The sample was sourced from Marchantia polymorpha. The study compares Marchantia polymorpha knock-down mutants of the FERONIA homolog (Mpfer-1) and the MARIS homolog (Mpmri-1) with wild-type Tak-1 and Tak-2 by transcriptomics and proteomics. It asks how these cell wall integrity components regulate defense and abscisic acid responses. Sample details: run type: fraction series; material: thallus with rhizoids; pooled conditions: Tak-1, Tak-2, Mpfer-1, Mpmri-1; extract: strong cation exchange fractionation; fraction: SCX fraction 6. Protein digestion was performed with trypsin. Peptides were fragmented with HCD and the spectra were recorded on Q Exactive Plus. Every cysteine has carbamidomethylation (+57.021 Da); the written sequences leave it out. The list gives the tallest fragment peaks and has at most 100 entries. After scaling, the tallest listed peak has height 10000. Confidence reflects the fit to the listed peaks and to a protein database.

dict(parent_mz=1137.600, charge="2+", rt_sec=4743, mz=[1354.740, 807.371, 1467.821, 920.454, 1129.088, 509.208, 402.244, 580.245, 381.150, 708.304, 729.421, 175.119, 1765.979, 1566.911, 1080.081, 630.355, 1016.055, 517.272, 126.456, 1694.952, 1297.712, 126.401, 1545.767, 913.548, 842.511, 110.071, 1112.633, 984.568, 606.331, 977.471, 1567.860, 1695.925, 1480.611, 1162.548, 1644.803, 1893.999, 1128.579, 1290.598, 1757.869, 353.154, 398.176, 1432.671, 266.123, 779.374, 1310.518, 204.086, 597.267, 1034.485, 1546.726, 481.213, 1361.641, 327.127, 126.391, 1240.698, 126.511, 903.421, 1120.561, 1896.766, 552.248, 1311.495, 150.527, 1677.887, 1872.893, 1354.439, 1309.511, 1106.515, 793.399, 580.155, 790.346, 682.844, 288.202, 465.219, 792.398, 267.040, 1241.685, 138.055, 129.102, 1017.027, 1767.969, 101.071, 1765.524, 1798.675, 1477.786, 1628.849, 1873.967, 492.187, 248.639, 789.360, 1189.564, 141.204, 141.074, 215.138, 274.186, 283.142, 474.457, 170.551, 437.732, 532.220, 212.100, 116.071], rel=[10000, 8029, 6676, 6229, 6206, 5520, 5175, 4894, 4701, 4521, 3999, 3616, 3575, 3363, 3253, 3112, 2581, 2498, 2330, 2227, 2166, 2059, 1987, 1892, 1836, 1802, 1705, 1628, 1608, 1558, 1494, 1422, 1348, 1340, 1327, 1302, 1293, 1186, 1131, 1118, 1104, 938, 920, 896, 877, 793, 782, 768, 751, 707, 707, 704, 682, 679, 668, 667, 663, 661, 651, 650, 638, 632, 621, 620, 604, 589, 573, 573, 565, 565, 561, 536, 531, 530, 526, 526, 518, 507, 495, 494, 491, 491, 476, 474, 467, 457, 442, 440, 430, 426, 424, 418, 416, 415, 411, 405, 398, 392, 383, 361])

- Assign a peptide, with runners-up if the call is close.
  DGAHQAQVIGGQQAAIVIDQVR (almost certain)

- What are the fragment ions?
  101.071 [imm Q]; 110.071 [imm H]; 175.119 [y1]; 266.123 [internal HQ]; 274.186 [y2]; 353.154 [a4]; 381.150 [b4]; 402.244 [y3]; 465.219 [internal HQAQ]; 481.213 [a5]; 492.187 [b5-NH3]; 509.208 [b5]; 517.272 [y4]; 552.248 [a6]; 580.245 [b6]; 630.355 [y5]; 708.304 [b7]; 729.421 [y6]; 779.374 [a8]; 789.360 [b8-H2O]; 790.346 [b8-NH3]; 807.371 [b8]; 842.511 [y7]; 903.421 [b9-NH3]; 913.548 [y8]; 920.454 [b9]; 977.471 [b10]; 984.568 [y9]; 1016.055 [y19 2+]; 1034.485 [b11]; 1080.081 [y21 2+]; 1112.633 [y10]; 1128.579 [p-H2O 2+]; 1129.088 [p-NH3 2+]; 1162.548 [b12]; 1240.698 [y11]; 1290.598 [b13]; 1297.712 [y12]; 1354.740 [y13]; 1361.641 [b14]; 1432.671 [b15]; 1467.821 [y14]; 1545.767 [b16]; 1694.952 [y16]; 1765.979 [y17]

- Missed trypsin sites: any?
  None present.

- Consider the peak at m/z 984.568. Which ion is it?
  m/z 984.568 is assigned as y9, that is, the last 9 residues (AAIVIDQVR), charge 1+.

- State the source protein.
  Thioredoxin domain-containing protein (AXG93_509s1450, A0A176WBD0), residues 554 to 575; it is shared, with other genes numbering 1.

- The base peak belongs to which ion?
  m/z 1354.740 is y13: the last 13 residues (GGQQAAIVIDQVR), charge 1+.